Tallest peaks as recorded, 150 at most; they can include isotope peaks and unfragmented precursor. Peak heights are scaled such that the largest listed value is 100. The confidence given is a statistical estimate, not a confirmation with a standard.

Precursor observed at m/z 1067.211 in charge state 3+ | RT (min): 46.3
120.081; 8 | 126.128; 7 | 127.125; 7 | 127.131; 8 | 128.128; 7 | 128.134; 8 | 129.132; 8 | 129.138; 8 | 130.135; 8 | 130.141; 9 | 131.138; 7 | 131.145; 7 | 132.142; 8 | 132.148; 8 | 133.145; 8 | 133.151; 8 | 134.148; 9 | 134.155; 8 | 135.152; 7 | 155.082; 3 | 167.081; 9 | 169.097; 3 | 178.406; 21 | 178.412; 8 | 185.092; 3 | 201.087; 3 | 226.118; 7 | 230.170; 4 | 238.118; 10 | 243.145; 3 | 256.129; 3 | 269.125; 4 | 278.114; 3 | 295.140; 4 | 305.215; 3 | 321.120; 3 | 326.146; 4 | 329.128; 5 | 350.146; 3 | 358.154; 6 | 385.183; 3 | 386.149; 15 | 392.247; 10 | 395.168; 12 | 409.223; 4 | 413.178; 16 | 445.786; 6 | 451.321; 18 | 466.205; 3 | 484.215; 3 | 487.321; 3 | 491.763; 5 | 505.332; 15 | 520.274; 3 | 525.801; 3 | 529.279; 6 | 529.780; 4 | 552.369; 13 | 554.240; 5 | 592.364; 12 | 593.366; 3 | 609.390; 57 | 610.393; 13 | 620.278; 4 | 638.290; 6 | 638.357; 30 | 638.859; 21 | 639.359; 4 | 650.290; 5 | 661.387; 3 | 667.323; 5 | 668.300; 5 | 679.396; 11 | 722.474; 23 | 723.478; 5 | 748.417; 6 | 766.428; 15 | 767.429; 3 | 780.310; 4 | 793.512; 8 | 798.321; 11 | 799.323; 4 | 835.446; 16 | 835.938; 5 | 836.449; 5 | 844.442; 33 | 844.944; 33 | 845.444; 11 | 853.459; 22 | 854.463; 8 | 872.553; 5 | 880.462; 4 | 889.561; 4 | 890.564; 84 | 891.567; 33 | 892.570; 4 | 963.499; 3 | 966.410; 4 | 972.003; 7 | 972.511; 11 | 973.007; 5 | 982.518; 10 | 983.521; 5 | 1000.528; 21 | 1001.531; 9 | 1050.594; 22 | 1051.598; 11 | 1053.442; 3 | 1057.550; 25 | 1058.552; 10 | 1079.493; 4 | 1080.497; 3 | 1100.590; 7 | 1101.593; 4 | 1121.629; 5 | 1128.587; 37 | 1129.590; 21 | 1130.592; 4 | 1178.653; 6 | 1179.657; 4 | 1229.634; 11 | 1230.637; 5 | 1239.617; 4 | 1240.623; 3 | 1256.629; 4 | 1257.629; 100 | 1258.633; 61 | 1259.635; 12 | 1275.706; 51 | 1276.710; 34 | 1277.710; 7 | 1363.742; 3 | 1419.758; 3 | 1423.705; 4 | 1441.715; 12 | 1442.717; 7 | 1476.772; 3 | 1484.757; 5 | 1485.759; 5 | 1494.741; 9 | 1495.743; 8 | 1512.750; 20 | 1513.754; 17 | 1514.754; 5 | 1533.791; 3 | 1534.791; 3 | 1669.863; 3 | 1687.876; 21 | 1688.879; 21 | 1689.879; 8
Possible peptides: {"(+304.21)-SISSSSFGAEPSAPGGGGSPGAC(+57.02)PALGTK(+304.21)": "99%"}
Share of listed intensity explained: 89%
Backbone bonds with an ion: 25 of 28
Taxon: Homo sapiens
Residues whose order the peaks leave open: P11-S12, P14-G15, G18-S19
Peak assignments: 120.08 is immonium F | 126.13 is reporter | 127.13 is reporter | 127.13 is reporter | 128.13 is reporter | 128.13 is reporter | 129.13 is reporter | 129.14 is reporter | 130.14 is reporter | 130.14 is reporter | 131.14 is reporter | 131.15 is reporter | 132.14 is reporter | 132.15 is reporter | 133.15 is reporter | 133.15 is reporter | 134.15 is reporter | 134.16 is reporter | 135.15 is reporter | 155.08 is int(PG) | 167.08 is int(PS-H2O) | 169.10 is int(AP) | 185.09 is int(PS) | 201.09 is int(AE) | 226.12 is int(APG) | 238.12 is int(PSA-H2O) | 256.13 is int(PSA) | 269.13 is int(PGGG) | 305.22 is tag ion | 326.15 is int(PGGGG) | 329.13 is int(AC(+57.02)P) | 386.15 is int(PGAC(+57.02)) | 392.25 is b1 | 413.18 is int(PGGGGS) | 445.79 is y6 2+ | 451.32 is y1 | 487.32 is b2-H2O | 505.33 is b2 | 525.80 is y7 2+ | 552.37 is y2 | 554.24 is int(PGAC(+57.02)PA) | 592.36 is b3 | 593.37 is b3 13C | 609.39 is y3 | 610.39 is y3 13C | 638.36 is y10 2+ | 638.86 is y10 2+ 13C | 639.36 is y10 2+ 13C2 | 661.39 is b4-H2O | 679.40 is b4 | 722.47 is y4 | 723.48 is y4 13C | 748.42 is b5-H2O | 766.43 is b5 | 767.43 is b5 13C | 793.51 is y5 | 835.45 is b6-H2O | 836.45 is b6-H2O 13C | 844.44 is y16 2+ | 844.94 is y16 2+ 13C | 845.44 is y16 2+ 13C2 | 853.46 is b6 | 854.46 is b6 13C | 872.55 is y6-H2O | 890.56 is y6 | 891.57 is y6 13C | 892.57 is y6 13C2 | 963.50 is y19-NH3 2+ | 972.00 is y19 2+ | 972.51 is y19 2+ 13C | 973.01 is y19 2+ 13C2 | 982.52 is b7-H2O | 983.52 is b7-H2O 13C | 1000.53 is b7 | 1001.53 is b7 13C | 1050.59 is y7 | 1051.60 is y7 13C | 1057.55 is b8 | 1058.55 is b8 13C | 1100.59 is a9 | 1101.59 is a9 13C | 1121.63 is y8 | 1128.59 is b9 | 1129.59 is b9 13C | 1130.59 is b9 13C2 | 1178.65 is y9 | 1179.66 is y9 13C | 1229.63 is a10 | 1230.64 is a10 13C | 1239.62 is b10-H2O | 1240.62 is b10-H2O 13C | 1257.63 is b10 | 1258.63 is b10 13C | 1259.64 is b10 13C2 | 1275.71 is y10 | 1276.71 is y10 13C | 1277.71 is y10 13C2 | 1419.76 is y12 | 1423.71 is b12-H2O | 1441.72 is b12 | 1442.72 is b12 13C | 1476.77 is y13 | 1484.76 is a13 | 1485.76 is a13 13C | 1494.74 is b13-H2O | 1495.74 is b13-H2O 13C | 1512.75 is b13 | 1513.75 is b13 13C | 1514.75 is b13 13C2 | 1533.79 is y14 | 1534.79 is y14 13C | 1669.86 is y16-H2O | 1687.88 is y16 | 1688.88 is y16 13C | 1689.88 is y16 13C2

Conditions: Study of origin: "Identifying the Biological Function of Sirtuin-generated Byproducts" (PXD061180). The sample under study is from Homo sapiens. Sample details: strain: HCT116; material: cell lysate; extract: soluble fraction after 48-58 °C heat gradient; multiplexed treatments: water control, O-acetyl-ADP-ribose, ADP-ribose, nicotinamide, NAD, AMP (1 mM each). The protein sample was treated with trypsin for digestion. Spectra were acquired by HCD fragmentation; the instrument was Orbitrap Fusion Lumos.